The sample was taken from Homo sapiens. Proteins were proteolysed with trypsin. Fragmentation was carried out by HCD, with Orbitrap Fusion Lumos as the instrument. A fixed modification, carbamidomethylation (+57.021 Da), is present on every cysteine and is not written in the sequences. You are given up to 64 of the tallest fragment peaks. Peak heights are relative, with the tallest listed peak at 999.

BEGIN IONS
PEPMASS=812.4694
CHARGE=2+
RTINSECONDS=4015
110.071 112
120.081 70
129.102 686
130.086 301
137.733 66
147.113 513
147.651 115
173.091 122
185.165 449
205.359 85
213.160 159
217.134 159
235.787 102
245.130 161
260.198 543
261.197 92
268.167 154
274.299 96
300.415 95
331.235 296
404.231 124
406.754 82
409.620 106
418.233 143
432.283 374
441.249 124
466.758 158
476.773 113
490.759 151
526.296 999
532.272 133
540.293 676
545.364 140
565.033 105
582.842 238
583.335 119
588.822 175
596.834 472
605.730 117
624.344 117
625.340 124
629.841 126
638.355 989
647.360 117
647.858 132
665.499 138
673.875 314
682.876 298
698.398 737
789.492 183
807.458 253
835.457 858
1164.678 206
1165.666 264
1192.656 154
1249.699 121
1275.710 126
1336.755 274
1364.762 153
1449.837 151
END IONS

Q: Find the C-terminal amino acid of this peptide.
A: Lysine (K)

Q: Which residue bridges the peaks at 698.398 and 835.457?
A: The distance between the peaks is 137.059, which fits the residue mass of histidine (H), 137.059.

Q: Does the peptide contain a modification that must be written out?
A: Nope.

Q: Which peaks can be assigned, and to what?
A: 147.113 is y1+ +K | 260.198 is y2+ +L | 331.235 is y3+ +A | 432.283 is y4+ +T | 545.364 is y5+ +L | 789.492 is y7+ +PF | 213.160 is b2+ +VL | 698.398 is b6+ | 835.457 is b7+ +H | 418.233 is b7++ | 466.758 is b8++ +P | 540.293 is b9++ +F | 1192.656 is b10+ +L | 596.834 is b10++ | 647.360 is b11++ +T | 1364.762 is b12+ +A | 682.876 is b12++ | 129.102 is y1-H2O+ | 130.086 is y1-NH3+ | 1275.710 is b11-H2O+ | 638.355 is b11-H2O++ | 673.875 is b12-H2O++ | 185.165 is a2+ | 807.458 is a7+ | 1336.755 is a12+ | 173.091 is int(TA) | 217.134 is int(PF-CO) | 245.130 is int(PF) | 110.071 is imm(H) | 120.081 is imm(F) | 647.858 is b11++ isotope

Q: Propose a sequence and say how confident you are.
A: {"VLQNSRHPFLTALK": "near certain, 99%"}

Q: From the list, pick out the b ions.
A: b2, b6, b7, b8, b9, b10, b11 and b12.

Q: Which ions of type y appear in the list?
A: y1, y2, y3, y4, y5 and y7.